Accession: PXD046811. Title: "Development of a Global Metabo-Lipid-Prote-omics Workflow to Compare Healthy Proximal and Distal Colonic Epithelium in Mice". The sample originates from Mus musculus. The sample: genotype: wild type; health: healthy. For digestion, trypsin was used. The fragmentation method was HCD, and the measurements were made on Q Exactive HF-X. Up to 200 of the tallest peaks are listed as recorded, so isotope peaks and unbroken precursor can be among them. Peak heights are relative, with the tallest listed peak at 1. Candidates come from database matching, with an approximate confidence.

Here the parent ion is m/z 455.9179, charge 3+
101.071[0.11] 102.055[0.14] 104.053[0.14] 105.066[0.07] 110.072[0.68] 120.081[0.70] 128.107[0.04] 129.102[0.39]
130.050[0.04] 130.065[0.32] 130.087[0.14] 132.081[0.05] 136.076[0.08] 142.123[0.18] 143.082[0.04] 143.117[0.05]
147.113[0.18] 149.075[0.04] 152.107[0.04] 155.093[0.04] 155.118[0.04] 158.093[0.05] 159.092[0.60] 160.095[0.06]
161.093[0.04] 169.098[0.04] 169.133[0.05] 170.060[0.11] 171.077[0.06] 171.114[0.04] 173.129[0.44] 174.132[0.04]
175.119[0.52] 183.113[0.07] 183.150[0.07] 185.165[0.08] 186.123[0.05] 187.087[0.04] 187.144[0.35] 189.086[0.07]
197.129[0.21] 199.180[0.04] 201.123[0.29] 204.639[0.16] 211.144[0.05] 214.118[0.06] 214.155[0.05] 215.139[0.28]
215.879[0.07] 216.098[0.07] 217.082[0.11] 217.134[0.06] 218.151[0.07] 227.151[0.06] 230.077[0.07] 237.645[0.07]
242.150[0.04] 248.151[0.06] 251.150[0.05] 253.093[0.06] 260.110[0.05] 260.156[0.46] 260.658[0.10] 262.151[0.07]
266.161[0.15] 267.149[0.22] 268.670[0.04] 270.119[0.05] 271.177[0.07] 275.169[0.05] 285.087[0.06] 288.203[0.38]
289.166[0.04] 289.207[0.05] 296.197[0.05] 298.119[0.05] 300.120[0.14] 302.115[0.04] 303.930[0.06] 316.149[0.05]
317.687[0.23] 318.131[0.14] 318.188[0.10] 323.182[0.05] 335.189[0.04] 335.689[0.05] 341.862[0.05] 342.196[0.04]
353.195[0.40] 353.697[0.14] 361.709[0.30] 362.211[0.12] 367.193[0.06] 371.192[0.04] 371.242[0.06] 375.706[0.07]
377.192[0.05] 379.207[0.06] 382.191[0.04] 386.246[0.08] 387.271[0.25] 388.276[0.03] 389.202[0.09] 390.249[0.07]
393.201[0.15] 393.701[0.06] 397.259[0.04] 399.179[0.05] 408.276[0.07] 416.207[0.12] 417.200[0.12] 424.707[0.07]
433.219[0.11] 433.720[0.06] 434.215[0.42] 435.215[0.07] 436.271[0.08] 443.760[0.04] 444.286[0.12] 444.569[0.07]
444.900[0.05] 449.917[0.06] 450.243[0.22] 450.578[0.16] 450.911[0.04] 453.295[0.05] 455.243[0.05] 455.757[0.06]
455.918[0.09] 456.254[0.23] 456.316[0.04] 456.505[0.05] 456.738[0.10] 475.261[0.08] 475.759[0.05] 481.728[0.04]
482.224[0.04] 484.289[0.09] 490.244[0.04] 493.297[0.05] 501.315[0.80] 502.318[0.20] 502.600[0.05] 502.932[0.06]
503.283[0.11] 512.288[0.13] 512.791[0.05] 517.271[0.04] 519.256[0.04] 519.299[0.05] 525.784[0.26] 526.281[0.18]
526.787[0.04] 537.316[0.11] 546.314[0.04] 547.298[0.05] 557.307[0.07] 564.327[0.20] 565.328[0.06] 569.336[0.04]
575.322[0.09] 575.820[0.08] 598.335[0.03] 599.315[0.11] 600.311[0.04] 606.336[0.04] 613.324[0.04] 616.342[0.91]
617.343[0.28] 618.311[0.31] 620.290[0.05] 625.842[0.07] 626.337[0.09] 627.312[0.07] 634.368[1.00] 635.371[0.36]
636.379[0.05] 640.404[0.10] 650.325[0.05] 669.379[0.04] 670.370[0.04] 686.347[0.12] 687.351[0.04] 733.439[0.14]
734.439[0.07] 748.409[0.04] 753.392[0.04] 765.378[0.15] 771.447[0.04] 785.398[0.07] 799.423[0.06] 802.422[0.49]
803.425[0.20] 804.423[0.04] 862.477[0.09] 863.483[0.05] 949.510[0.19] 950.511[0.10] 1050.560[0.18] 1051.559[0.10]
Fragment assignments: 101.071 imm Q | 110.072 imm H | 158.093 y1-17 | 159.092 imm W | 160.095 imm W 13C | 175.119 y1 | 248.151 b2-18 | 266.161 b2 | 271.177 y2-17 | 288.203 y2 | 289.207 y2 13C | 323.182 b3 | 367.193 b6-17^2+ | 375.706 b6^2+ | 387.271 y3 | 388.276 y3 13C | 393.201 y6-17^2+ | 393.701 y6-17^2+ 13C | 408.276 a4 | 424.707 b7-17^2+ | 433.219 b7^2+ | 433.720 b7^2+ 13C | 436.271 b4 | 449.917 precursor-18^3+ | 450.243 precursor-17^3+ | 450.578 precursor-17^3+ 13C | 450.911 precursor-17^3+ 13C2 | 455.918 precursor^3+ | 481.728 b8-17^2+ | 484.289 y4-17 | 490.244 b8^2+ | 501.315 y4 | 502.318 y4 13C | 546.314 b5-18 | 547.298 b5-17 | 564.327 b5 | 565.328 b5 13C | 598.335 y5-18 | 599.315 y5-17 | 606.336 y10-17^2+ | 616.342 y5 | 617.343 y5 13C | 785.398 y6-17 | 802.422 y6 | 803.425 y6 13C | 804.423 y6 13C2
Match: HKGLQWDNVLR
ID confidence: secure
Other possibilities: none in contention
Mods: none
Formula: C61H96N20O16
Error: +0.4 ppm
Explained intensity: 33%
Measured neutral mass: 1364.732 Da
Stretches of unproven order: H1-K2
Probable co-eluting peptide: ITVTSEVPFSKR (3+, m/z 455.26): 215.139 b2 | 390.249 y3 | 537.316 y4 | 634.368 y5 | 733.439 y6 | 862.477 y7 | 949.510 y8 | 1050.560 y9